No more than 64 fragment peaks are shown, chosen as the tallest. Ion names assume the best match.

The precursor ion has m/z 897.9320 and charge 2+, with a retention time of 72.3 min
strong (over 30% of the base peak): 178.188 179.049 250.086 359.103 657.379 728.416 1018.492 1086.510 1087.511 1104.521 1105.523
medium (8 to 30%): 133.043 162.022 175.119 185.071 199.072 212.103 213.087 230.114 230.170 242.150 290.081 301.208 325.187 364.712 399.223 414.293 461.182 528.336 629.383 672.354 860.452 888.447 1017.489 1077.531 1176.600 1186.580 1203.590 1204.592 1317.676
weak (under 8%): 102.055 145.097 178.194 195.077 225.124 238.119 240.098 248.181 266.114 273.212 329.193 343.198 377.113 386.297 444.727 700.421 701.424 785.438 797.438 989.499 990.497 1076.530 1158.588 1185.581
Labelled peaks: y1 +C[Carbamidomethyl] (179.049) | y2 +A (250.086) | b1 +[TMT6plex]-A (301.208) | b2 +L (414.293) | b3 +N (528.336) | b4 +E (657.379) | b5 +A (728.416) | b6 +C[Carbamidomethyl] (888.447) | b7 +E (1017.489) | b8 +S (1104.521) | b9 +V (1203.590) | y4-H2O (461.182) | b8-H2O (1086.510) | b9-H2O (1185.581) | a1 (273.212) | a2 (386.297) | a4 (629.383) | a5 (700.421) | a6 (860.452) | a7 (989.499) | a8 (1076.530) | internal QT-H2O (212.103) | internal QT (230.114) | internal IQ (242.150) | internal C[Carbamidomethyl]E (290.081) | internal IQT-H2O (325.187) | internal IQT (343.198) | internal C[Carbamidomethyl]ES-H2O (359.103) | internal C[Carbamidomethyl]ES (377.113) | imm. E (102.055) | imm. C(cam) (133.043) | cleaved tag (230.170) | a7+i (990.497)
What it could be:
1) [TMT6plex]-ALNEAC[Carbamidomethyl]ESVIQTAC[Carbamidomethyl] (prob. 99%)
Monoisotopic mass: 1793.8491 Da; Error: +0.2 ppm; Intensity explained: 61%; Bonds covered: 11 of 13; Precursor neutral mass: 1793.849 Da; Peptide ends: one end was not made by the enzyme; Order not shown by the fragments: I10-T12

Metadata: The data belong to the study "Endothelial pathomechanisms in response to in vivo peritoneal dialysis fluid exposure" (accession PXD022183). Species: Homo sapiens. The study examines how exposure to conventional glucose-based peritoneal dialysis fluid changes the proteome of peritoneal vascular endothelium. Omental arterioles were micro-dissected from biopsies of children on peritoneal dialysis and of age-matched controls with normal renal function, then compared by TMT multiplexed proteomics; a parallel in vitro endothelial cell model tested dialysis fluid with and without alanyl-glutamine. The sample was digested using trypsin. Spectra from Q Exactive, fragmentation method HCD.